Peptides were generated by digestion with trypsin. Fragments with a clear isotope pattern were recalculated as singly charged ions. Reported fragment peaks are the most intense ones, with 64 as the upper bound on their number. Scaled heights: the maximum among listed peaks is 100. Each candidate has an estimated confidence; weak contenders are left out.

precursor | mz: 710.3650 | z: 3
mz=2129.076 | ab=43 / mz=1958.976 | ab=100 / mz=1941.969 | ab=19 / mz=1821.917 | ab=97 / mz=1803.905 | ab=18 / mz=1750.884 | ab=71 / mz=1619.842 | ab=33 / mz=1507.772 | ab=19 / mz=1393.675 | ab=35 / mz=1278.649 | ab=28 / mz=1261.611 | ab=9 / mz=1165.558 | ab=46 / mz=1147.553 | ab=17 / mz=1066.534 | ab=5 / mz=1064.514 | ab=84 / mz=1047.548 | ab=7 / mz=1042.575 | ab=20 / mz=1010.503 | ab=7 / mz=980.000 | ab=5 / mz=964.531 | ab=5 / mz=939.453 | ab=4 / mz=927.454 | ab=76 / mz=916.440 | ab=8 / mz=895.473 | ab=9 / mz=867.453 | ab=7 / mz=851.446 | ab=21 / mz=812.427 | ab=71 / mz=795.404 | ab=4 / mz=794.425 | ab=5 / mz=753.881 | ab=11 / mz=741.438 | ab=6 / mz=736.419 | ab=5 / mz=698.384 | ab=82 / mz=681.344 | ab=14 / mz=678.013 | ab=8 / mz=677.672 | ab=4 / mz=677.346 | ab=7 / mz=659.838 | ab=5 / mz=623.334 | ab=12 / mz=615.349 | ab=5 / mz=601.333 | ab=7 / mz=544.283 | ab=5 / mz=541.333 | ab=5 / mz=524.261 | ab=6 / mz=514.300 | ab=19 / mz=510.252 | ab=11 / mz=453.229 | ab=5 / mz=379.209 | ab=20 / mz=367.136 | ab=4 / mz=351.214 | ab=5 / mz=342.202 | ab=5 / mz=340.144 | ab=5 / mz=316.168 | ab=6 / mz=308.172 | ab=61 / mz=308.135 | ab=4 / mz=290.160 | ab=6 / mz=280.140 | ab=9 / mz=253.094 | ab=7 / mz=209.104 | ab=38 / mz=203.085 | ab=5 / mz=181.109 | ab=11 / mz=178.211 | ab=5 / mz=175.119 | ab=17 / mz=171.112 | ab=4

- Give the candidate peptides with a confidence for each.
  VAHAMLLDLTHDNPSPLER [confident]

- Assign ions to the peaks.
  171.112 = b2, 175.119 = y1, 181.109 = internal AH-CO, 203.085 = internal AM, 209.104 = internal AH, 253.094 = internal HD, 280.140 = internal AHA, 290.160 = b3-H2O, 308.172 = b3, 316.168 = internal AML, 340.144 = internal HAM, 342.202 = internal LLD, 351.214 = a4, 367.136 = internal HDN, 379.209 = b4, 453.229 = internal HAML, 510.252 = b5, 514.300 = y4, 601.333 = y5, 623.334 = b6, 677.346 = y18^3+, 698.384 = y6, 736.419 = b7, 753.881 = y13^2+, 794.425 = y7-H2O, 795.404 = y7-NH3, 812.427 = y7, 851.446 = b8, 927.454 = y8, 964.531 = b9, 980.000 = y17^2+, 1064.514 = y9, 1147.553 = y10-H2O, 1165.558 = y10, 1261.611 = y11-NH3, 1278.649 = y11, 1393.675 = y12, 1619.842 = y14, 1750.884 = y15, 1803.905 = y16-H2O, 1821.917 = y16, 1941.969 = y17-NH3, 1958.976 = y17, 2129.076 = prec